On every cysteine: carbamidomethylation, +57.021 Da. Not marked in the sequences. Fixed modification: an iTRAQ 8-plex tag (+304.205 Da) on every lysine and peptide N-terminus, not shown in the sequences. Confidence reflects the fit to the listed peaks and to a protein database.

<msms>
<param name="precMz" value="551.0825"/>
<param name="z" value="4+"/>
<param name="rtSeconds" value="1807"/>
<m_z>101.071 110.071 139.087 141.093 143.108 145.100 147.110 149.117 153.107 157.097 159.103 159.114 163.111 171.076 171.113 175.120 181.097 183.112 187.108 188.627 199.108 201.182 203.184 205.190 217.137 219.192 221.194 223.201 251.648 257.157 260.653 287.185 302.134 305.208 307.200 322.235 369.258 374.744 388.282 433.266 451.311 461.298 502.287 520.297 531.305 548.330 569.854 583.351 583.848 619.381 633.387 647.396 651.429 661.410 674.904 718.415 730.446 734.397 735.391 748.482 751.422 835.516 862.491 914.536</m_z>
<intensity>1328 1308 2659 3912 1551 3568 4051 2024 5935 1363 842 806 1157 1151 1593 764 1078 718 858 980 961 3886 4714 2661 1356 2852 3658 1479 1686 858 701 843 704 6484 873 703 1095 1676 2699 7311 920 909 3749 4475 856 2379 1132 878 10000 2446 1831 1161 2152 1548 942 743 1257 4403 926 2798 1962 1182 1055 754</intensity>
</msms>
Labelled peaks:
mz,ion
651.429,y3 +TKV
748.482,y4 +P
374.744,y4++
835.516,y5 +S
433.266,b1 +Q
520.297,b2 +S
619.381,b3 +V
734.397,b4 +D
583.848,b5++ +K
633.387,b6++ +V
502.287,b2-H2O
674.904,b7-H2O++
718.415,b8-H2O++
302.134,int SVD
647.396,int VDK
101.071,immonium Q
Plausible peptides: {"QSVDKVTSPTKV": "very strong"}
Modifications: only the fixed ones; Precursor mass error: -8.4 ppm; Backbone bonds with an ion: 9 of 11; Species: Capra hircus; Stretches of unproven order: T10-V12

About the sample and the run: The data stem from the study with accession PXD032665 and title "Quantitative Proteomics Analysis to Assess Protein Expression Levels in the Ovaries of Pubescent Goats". organism=Capra hircus. Recorded for this sample: strain: Anhui white goat; material: ovary; itraq mix: prepubertal and pubertal ovaries. Proteins were digested with trypsin. Spectrometer: Q Exactive HF.